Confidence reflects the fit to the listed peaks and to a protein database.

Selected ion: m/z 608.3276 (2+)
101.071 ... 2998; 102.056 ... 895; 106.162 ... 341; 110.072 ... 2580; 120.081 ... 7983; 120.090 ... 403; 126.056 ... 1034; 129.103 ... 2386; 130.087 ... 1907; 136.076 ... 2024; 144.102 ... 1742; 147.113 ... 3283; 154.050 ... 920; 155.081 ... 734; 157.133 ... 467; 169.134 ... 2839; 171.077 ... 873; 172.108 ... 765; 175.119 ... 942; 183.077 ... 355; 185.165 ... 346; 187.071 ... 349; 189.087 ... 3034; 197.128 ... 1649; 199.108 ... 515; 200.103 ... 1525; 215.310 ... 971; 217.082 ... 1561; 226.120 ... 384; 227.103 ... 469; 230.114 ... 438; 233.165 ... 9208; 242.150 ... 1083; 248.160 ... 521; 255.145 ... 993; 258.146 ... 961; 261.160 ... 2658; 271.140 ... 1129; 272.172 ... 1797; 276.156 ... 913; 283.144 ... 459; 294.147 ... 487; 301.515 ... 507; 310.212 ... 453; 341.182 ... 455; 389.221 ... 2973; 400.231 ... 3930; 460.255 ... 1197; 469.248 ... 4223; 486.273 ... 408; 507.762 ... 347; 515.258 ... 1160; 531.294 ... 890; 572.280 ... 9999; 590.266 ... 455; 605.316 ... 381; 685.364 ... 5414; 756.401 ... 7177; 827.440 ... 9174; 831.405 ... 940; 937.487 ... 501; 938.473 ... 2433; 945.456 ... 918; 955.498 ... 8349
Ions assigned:
101.071,immonium Q
120.081,immonium F
172.108,internal QA-CO
175.119,y1+
200.103,internal QA
226.120,internal QP
233.165,a2+
242.150,internal IQ
255.145,y2-NH3+
261.160,b2+
271.140,internal QAA
272.172,y2+
389.221,b3+
400.231,y3+
460.255,b4+
469.248,y9-H2O++
515.258,y4+
531.294,b5+
572.280,y5+
685.364,y6+
756.401,y7+
827.440,y8+
937.487,y9-H2O+
938.473,y9-NH3+
955.498,y9+
Candidates: {"FIQAALGDQPR": "99%"}
Modifications: none; Monoisotopic mass: 1214.6408 Da; Error: -0.1 ppm; Explained intensity: 69%; Cleavages seen: 9 of 10; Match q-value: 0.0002; Peptide ends: one end was not made by the enzyme; Order not shown by the fragments: F1-I2

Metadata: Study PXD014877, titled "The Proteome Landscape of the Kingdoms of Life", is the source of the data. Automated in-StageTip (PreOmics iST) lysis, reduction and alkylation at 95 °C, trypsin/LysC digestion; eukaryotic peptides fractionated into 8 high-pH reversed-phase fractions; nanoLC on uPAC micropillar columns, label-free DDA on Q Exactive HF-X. Experimental condition: organism: Gallus gallus; fraction: high-pH fraction 7. The peptides result from digestion with trypsin. Fragmentation used: HCD.